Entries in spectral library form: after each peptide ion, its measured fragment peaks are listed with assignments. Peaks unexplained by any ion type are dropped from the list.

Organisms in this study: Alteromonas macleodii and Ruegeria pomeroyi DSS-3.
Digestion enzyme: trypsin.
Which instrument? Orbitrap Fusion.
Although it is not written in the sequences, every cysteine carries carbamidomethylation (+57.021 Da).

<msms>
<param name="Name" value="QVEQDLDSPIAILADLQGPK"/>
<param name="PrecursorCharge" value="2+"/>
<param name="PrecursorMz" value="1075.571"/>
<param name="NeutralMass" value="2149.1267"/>
<x>200.14 210.12 211.11 228.13 240.10 244.09 244.16 258.11 282.18 301.19 339.17 340.15 355.12 357.18 373.13 395.27 411.23 412.22 429.25 467.22 468.21 472.20 485.23 542.33 582.25 583.24 600.26 657.36 696.32 713.35 728.39 810.36 841.48 898.38 954.56 1025.60 1066.57 1138.68 1235.73 1322.77 1437.79 1550.88 1665.91 1923.00</x>
<rel_int>456 165 216 274 289 245 138 192 117 430 229 225 402 396 268 89 69 135 254 142 221 138 103 440 242 534 115 274 97 68 386 173 636 111 324 446 162 91 999 564 539 210 186 75</rel_int>
<ann>"a2" "b2-18" "b2-17" "b2" "EQ-18 internal" "QD internal" "y2" "EQ internal" "PIA internal" "y3" "b3-18" "b3-17" "EQD-18 internal" "b3" "EQD internal" "PIAI internal" "y4-18" "y4-17" "y4" "b4-18" "b4-17" "VEQD internal" "b4" "y5" "b5-18" "b5-17" "b5" "y6" "b6-17" "b6" "y7" "b7-18" "y8" "b8-17" "y9" "y10" "p-18^2+" "y11" "y12" "y13" "y14" "y15" "y16" "y18"</ann>
</msms>
Certainty: secure

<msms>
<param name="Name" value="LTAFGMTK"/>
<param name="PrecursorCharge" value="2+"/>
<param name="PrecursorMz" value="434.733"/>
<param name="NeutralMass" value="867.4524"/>
<x>155.08 173.09 187.14 191.12 197.13 205.10 215.14 219.11 230.15 248.16 268.17 276.13 290.12 377.18 379.20 418.21 583.29 636.32 654.33 737.37 755.38</x>
<rel_int>192 113 881 119 498 76 432 128 175 708 172 403 119 108 184 70 550 87 999 83 658</rel_int>
<ann>"TA-18 internal" "TA internal" "a2" "AF-28 internal" "b2-18" "FG internal" "b2" "AF internal" "y2-18" "y2" "b3-18" "AFG internal" "GMT internal" "TAFG internal" "y3" "y4-18" "y5" "y6-18" "y6" "y7-18" "y7"</ann>
</msms>
Certainty: secure

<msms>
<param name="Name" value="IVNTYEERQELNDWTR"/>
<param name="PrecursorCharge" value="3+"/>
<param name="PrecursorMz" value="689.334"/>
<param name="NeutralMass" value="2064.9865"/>
<x>158.09 159.09 175.12 185.16 188.10 213.16 216.10 327.20 462.25 577.27 609.30 673.82 691.31 738.35 804.40 819.88 870.40 918.42 918.91 927.42 933.44 968.45 976.96 1061.50</x>
<rel_int>38 88 275 722 48 262 56 56 378 40 77 122 75 115 69 197 187 112 304 999 54 71 238 45</rel_int>
<ann>"y1-17" "Imm-W" "y1" "a2" "NT-28 internal" "b2" "NT internal" "b3" "y3" "y4" "y9^2+" "y10^2+" "y5" "y11^2+" "y6" "y12^2+" "y13^2+" "y14-18^2+" "y14-17^2+" "y14^2+" "y7" "y15-17^2+" "y15^2+" "y8"</ann>
</msms>
Certainty: secure

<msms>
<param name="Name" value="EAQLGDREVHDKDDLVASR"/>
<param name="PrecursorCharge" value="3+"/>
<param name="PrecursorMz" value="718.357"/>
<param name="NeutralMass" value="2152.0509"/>
<x>173.09 175.12 183.08 200.10 201.09 253.09 311.13 329.14 333.19 432.26 452.25 509.76 545.34 568.28 578.29 625.79 627.83 660.37 675.34 712.35 712.69 775.39 804.86 847.91 856.42 899.42 903.49 912.96 968.48 976.99 980.48 998.49 1018.52 1135.55 1250.57</x>
<rel_int>285 323 219 209 122 192 460 362 192 230 155 198 608 126 380 179 192 521 190 634 999 745 147 153 494 278 521 445 194 147 155 403 487 158 145</rel_int>
<ann>"a2" "y1" "b2-18" "AQ internal" "b2" "HD internal" "b3-18" "b3" "y3" "y4" "y8^2+" "y9^2+" "y5" "b10^2+" "y10^2+" "b11^2+" "y11^2+" "y6" "y18^3+" "p-18^3+" "p-17^3+" "y7" "b14^2+" "y15-17^2+" "y15^2+" "b8" "y8" "y16^2+" "y17-17^2+" "y17^2+" "b9-18" "b9" "y9" "b10" "b11"</ann>
</msms>
Certainty: secure

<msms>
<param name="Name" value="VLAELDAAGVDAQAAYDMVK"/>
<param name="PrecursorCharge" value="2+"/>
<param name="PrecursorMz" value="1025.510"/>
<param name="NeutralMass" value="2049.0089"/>
<x>173.09 185.13 185.16 201.09 213.16 215.14 229.12 243.13 246.18 258.11 284.20 300.15 314.17 315.13 340.15 350.13 358.16 371.19 377.22 385.24 413.24 427.25 429.20 492.25 641.35 655.31 712.38 726.35 783.42 797.38 840.44 925.45 996.48 1111.51 1210.58 1267.60 1338.64 1409.66 1524.70</x>
<rel_int>84 180 392 419 616 78 99 91 111 78 413 146 462 116 87 76 80 96 122 105 362 129 189 247 84 343 106 358 83 270 91 100 317 628 180 999 536 313 428</rel_int>
<ann>"AE-28 internal" "LA internal" "a2" "AE internal" "b2" "EL-28 internal" "LD internal" "EL internal" "y2" "DAA internal" "b3" "LDA internal" "LAE internal" "DAQ internal" "ELD-18 internal" "AYD internal" "ELD internal" "LDAA internal" "y3" "a4" "b4" "LAEL internal" "AELD internal" "y4" "b6" "y5" "b7" "y6" "b8" "y7" "b9" "y8" "y9" "y10" "y11" "y12" "y13" "y14" "y15"</ann>
</msms>
Certainty: secure